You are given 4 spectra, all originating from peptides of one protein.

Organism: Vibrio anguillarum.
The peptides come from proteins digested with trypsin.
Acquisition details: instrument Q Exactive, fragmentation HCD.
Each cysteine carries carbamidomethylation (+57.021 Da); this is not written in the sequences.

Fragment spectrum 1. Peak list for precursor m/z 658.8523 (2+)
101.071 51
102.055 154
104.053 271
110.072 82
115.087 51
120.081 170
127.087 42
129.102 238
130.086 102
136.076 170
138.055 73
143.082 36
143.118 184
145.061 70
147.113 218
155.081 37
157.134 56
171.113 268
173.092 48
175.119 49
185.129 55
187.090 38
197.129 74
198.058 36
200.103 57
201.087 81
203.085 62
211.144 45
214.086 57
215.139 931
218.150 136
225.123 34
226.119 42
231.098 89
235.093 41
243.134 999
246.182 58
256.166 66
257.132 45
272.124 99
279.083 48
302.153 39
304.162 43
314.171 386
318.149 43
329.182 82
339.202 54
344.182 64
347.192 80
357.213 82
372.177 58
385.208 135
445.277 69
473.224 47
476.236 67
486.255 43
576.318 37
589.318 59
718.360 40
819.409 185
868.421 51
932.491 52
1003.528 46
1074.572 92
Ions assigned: {"y1": 147.113, "y2": 218.150, "y3": 347.192, "y4": 476.236, "y5": 589.318, "y6": 718.360, "y7": 819.409, "y8": 932.491, "y9": 1003.528, "y10": 1074.572, "b2": 243.134, "b3": 314.171, "b4": 385.208, "y1-H2O": 129.102, "y1-NH3": 130.086, "y3-H2O": 329.182, "b2-H2O": 225.123, "a2": 215.139, "a4": 357.213, "int AA-CO": 115.087, "int AA": 143.082, "int AI-CO": 157.134, "int EA-CO": 173.092, "int AI": 185.129, "int EA": 201.087, "int TE": 231.098, "int AAI": 256.166, "int EAA": 272.124, "int ITE": 344.182, "int ELE": 372.177, "int TELE": 473.224, "Imm-E": 102.055}
Candidate: IEAAITELEEAK, probability 0.99
Probable second peptide in the scan: VAMM[Oxidation]EYMAQVK (2+, m/z 658.81): b2 171.113, y2 246.182, b3 302.153, y4 445.277, y5 576.318, y7 868.421

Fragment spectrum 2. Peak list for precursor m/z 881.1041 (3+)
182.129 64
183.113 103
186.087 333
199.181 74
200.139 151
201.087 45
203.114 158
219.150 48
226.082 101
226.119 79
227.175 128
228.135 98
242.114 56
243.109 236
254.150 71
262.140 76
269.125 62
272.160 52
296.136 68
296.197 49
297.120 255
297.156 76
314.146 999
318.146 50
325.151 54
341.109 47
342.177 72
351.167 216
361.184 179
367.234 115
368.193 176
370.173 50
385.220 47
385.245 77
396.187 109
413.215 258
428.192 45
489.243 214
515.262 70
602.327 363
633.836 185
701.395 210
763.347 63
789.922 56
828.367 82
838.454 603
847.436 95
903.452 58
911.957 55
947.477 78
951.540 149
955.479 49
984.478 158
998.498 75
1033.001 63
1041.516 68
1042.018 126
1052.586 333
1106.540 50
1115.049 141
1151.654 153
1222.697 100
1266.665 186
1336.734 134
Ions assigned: {"y3": 361.184, "y4": 489.243, "y5": 602.327, "y6": 701.395, "y7": 838.454, "y8": 951.540, "y9": 1052.586, "y10": 1151.654, "y11": 1222.697, "y12": 1336.734, "y14++": 789.922, "y15++": 847.436, "y16++": 911.957, "y17++": 947.477, "y19++": 1041.516, "y20++": 1115.049, "b2": 186.087, "b3": 314.146, "b4": 413.215, "y16-NH3++": 903.452, "y19-NH3++": 1033.001, "y20-NH3++": 1106.540, "b3-H2O": 296.136, "b3-NH3": 297.120, "b4-NH3": 396.187, "a4": 385.220, "int QV-CO": 200.139, "int AE": 201.087, "int QV": 228.135, "int NQ": 243.109, "int AVT-H2O": 254.150, "int AVT": 272.160, "int NQV": 342.177, "int AVTI": 385.245, "int NQNA": 428.192, "y19++ M+1": 1042.018}
Candidate: ANQVFSTAEDNQNAVTIHVLQGER, probability 0.99

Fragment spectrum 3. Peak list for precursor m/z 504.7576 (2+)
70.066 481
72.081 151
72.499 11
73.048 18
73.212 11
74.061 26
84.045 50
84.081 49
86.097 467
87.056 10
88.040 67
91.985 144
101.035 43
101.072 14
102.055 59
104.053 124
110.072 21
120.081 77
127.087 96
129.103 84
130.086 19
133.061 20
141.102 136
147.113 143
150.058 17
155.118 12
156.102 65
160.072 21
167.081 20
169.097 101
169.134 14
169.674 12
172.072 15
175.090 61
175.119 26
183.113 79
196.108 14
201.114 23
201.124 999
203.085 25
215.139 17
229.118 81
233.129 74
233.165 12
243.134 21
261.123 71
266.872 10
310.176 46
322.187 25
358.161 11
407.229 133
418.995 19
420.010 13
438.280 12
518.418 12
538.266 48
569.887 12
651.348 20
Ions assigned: {"y1": 147.113, "y2": 310.176, "y3": 407.229, "y4": 538.266, "y5": 651.348, "b2": 229.118, "b3": 358.161, "y1-H2O": 129.103, "y1-NH3": 130.086, "y4-NH3++": 261.123, "a1": 88.040, "a2": 201.124, "int IE-CO": 215.139, "int IE": 243.134, "Imm-P": 70.066, "Imm-E-H2O": 84.045, "Imm-K-NH3": 84.081, "Imm-L/I": 86.097, "Imm-E": 102.055, "Imm-M": 104.053}
Candidate: DIEIMPYK, probability 0.99

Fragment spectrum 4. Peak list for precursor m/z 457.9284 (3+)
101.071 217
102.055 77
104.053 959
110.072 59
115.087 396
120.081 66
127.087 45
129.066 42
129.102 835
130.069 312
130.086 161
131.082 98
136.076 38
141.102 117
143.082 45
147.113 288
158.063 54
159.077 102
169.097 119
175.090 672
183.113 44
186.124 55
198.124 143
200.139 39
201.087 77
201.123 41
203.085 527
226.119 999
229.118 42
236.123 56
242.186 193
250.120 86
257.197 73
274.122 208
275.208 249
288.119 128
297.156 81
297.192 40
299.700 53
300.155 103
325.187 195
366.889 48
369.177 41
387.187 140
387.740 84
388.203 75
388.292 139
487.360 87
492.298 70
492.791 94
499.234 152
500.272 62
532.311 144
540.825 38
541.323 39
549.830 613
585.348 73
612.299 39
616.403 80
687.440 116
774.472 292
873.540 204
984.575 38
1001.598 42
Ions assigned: {"y1": 147.113, "y2": 275.208, "y3": 388.292, "y4": 487.360, "y5": 616.403, "y6": 687.440, "y7": 774.472, "y7++": 387.740, "y8": 873.540, "y9": 1001.598, "y10++": 549.830, "y10+++": 366.889, "y11++": 585.348, "b2": 203.085, "b3": 274.122, "b5": 499.234, "y1-H2O": 129.102, "y1-NH3": 130.086, "y2-H2O": 257.197, "y5-H2O++": 299.700, "y9-NH3": 984.575, "y9-H2O++": 492.298, "y9-NH3++": 492.791, "y10-H2O++": 540.825, "a2": 175.090, "int AA-CO": 115.087, "int SA-CO": 131.082, "int AP-CO": 141.102, "int AA": 143.082, "int SA": 159.077, "int AP": 169.097, "int PQ-CO": 198.124, "int AE": 201.087, "int EV-CO": 201.123, "int PQ": 226.119, "int EV": 229.118, "int LK": 242.186, "int SAE": 288.119, "int APQ": 297.156, "int AEV": 300.155, "int PQV": 325.187, "int VSAE": 387.187, "int PQVSAE": 612.299, "Imm-Q": 101.071, "Imm-E": 102.055, "Imm-M": 104.053, "y10-H2O++ M+1": 541.323}
Candidate: MAAPQVSAEVLKK, probability 0.99

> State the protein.
Chaperone protein DnaK (dnaK, A0AAW4BBY5).

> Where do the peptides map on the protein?
DIEIMPYK (84-91), MAAPQVSAEVLKK (109-121), ANQVFSTAEDNQNAVTIHVLQGER (421-444), IEAAITELEEAK (564-575).

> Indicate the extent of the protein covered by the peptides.
9%, that is 57 of 635 residues.